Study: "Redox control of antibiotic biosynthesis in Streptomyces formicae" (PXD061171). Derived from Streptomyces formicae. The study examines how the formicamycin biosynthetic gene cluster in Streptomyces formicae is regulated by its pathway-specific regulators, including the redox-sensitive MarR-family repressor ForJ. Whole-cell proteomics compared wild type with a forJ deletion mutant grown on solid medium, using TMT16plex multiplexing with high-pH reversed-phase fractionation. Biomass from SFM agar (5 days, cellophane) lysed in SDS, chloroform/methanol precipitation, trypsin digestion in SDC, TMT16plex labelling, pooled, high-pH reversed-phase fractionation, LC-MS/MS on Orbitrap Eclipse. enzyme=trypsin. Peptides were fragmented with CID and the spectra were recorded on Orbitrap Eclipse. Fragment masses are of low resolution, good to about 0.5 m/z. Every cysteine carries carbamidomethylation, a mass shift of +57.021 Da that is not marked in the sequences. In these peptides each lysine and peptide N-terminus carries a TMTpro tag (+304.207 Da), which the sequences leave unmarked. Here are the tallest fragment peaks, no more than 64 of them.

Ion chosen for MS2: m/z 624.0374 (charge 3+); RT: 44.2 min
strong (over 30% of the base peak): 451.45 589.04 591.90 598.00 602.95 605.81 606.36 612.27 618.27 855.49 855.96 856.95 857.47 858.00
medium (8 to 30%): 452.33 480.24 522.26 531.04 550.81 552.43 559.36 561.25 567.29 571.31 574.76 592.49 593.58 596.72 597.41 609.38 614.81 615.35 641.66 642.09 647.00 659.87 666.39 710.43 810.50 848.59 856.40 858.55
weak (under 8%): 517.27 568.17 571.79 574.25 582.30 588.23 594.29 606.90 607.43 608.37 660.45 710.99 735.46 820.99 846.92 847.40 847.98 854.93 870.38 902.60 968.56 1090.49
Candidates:
1) RAVTAVGTGSNTK: 0.75
2) MGLTIGVDIGGTK: 0.10
Precursor neutral mass: 1869.090 Da
Peak assignments for the first candidate: 602.95 [b10++]; 618.27 [prec-H2O+++]; 451.45 [y1]; 659.87 [b11++]; 552.43 [y2]; 710.43 [b12++]; 531.04 [b8++]; 666.39 [y3]; 559.36 [b9++]; 810.50 [y5]; 480.24 [b7++]; 452.33 [y1 M+1]; 902.60 [b6]; 735.46 [y4-H2O]; 968.56 [y7]